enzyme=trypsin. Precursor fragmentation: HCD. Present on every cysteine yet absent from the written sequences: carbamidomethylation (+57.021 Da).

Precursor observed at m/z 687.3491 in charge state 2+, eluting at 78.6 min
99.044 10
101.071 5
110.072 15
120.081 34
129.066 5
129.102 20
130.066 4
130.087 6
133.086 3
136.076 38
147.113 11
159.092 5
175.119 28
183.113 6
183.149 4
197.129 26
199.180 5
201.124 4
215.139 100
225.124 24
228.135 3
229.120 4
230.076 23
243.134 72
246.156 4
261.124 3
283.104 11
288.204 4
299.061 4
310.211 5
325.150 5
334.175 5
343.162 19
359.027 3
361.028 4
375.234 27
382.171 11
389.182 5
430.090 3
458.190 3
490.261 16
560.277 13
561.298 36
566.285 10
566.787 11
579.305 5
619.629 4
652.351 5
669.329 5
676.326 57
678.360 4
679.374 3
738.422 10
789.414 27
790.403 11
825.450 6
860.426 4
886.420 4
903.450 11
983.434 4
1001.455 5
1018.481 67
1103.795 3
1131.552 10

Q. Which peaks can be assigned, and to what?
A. 175.12 = y1+; 288.20 = y2+; 375.23 = y3+; 490.26 = y4+; 561.30 = y5+; 676.33 = y6+; 789.41 = y7+; 903.45 = y8+; 1018.48 = y9+; 1131.55 = y10+; 566.29 = y10++; 243.13 = b2+; 886.42 = y8-NH3+; 1001.46 = y9-NH3+; 225.12 = b2-H2O+; 215.14 = a2+; 183.11 = int. SL-H2O; 201.12 = int. SL; 228.14 = int. NL; 229.12 = int. IN[+0.9840]; 230.08 = int. N[+0.9840]N; 343.16 = int. IN[+0.9840]N; 458.19 = int. N[+0.9840]NLD; 566.79 = y10++ 13C

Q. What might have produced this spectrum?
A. {"ELIN[+0.9840]NLDADSLR": "98%"}